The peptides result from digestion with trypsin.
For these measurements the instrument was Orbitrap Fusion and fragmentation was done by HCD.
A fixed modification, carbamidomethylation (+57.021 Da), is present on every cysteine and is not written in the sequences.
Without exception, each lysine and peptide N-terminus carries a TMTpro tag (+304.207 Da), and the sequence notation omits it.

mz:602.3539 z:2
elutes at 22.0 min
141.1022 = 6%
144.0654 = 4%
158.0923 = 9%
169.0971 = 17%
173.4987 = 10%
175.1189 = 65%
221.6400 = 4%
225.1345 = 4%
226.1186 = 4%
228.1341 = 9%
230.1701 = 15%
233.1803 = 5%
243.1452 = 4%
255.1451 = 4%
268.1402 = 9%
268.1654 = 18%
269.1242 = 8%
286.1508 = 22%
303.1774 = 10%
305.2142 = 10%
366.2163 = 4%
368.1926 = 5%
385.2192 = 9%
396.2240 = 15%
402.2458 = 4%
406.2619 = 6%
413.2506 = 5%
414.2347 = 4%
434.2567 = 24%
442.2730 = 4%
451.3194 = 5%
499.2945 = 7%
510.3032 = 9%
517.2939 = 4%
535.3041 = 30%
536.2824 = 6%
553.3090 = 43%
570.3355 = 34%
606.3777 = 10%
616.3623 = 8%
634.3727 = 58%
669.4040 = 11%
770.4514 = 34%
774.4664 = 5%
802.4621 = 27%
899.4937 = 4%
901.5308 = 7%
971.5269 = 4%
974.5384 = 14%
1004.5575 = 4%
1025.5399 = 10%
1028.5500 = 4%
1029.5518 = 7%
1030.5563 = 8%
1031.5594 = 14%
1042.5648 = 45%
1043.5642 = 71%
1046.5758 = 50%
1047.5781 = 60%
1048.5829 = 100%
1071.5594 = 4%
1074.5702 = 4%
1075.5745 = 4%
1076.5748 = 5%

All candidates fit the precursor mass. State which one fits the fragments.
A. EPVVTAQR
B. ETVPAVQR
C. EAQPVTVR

B, which is ETVPAVQR. Totals of matched b and y ions: 5 for A, 11 for B and 3 for C.

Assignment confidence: 99%
Fragment annotation:
  175.12 y1
  303.18 y2
  402.25 y3
  570.34 y5
  669.40 y6
  770.45 y7
  434.26 b1
  535.30 b2
  634.37 b3
  802.46 b5
  901.53 b6
  158.09 y1-NH3
  286.15 y2-NH3
  385.22 y3-NH3
  553.31 y5-NH3
  517.29 b2-H2O
  616.36 b3-H2O
  406.26 a1
  606.38 a3
  774.47 a5
  141.10 internal PA-CO
  169.10 internal PA
  228.13 internal VQ
  268.17 internal VPA
  396.22 internal PAVQ
  305.21 cleaved tag